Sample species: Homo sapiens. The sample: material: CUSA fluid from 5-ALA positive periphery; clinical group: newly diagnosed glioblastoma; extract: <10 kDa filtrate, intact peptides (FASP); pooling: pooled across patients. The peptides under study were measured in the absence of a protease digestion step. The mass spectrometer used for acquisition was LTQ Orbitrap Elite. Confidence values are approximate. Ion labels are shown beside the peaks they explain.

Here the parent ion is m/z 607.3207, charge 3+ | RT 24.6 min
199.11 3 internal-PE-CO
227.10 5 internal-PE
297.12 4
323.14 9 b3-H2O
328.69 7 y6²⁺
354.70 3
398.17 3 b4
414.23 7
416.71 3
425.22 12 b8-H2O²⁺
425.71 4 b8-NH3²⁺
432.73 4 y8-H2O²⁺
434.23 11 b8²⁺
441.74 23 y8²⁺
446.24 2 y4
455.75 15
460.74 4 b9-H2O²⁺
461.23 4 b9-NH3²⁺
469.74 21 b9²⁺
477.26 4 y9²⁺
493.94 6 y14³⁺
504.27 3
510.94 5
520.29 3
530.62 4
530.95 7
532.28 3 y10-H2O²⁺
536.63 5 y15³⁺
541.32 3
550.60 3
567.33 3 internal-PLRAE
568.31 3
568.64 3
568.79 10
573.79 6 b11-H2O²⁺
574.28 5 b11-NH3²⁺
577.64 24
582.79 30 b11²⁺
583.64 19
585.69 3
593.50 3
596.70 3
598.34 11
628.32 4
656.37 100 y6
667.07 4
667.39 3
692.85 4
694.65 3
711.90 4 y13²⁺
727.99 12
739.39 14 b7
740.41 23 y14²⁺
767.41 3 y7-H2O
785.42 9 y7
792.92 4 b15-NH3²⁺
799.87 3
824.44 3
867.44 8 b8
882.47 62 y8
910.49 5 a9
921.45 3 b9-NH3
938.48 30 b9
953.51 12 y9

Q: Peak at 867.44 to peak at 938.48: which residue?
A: For a gap of 71.04, the match is alanine (A), with residue mass 71.04.

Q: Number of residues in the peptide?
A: The peptide is 17 residues long.

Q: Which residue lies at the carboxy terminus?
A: A, alanine.

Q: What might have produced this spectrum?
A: (-17.03)-QTQGGRKQAPEPLRAEA [99%]